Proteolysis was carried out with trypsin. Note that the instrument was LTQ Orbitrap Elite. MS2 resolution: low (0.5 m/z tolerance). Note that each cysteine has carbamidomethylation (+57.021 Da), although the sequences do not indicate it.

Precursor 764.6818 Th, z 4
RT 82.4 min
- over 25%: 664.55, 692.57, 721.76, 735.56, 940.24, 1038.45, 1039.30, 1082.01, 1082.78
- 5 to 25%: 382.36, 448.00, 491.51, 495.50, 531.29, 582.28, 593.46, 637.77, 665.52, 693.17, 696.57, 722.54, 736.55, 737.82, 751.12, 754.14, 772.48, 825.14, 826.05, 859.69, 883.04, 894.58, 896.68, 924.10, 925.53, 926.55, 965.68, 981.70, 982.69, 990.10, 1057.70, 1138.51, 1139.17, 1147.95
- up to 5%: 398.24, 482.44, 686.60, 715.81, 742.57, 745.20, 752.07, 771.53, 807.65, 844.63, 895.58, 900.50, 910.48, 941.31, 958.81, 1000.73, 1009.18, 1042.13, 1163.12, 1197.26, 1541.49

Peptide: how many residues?
Length: 27 residues.

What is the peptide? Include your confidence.
IRPLLAVMSPVDILWLEALTQNSPHNK (prob. 0.90)

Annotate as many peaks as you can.
1038.45 -> y18++ or y9+, 1082.01 -> y19++, 692.57 -> y18+++, 664.55 -> b6+, 721.76 -> y19+++, 735.56 -> a7+, 940.24 -> y16++, 1138.51 -> y20-H2O++ or y20-NH3++, 491.51 -> b9++, 448.00 -> b8++, 751.12 -> b14-H2O++, 593.46 -> b5+, 382.36 -> b7++, 981.70 -> b9+, 894.58 -> b8+, 665.52 -> b6+ isotope, 925.53 -> y8+, 582.28 -> y5+, 1000.73 -> b18-H2O++, 398.24 -> y3+, 895.58 -> b8+ isotope

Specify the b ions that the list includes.
b5, b6, b7, b8 and b9.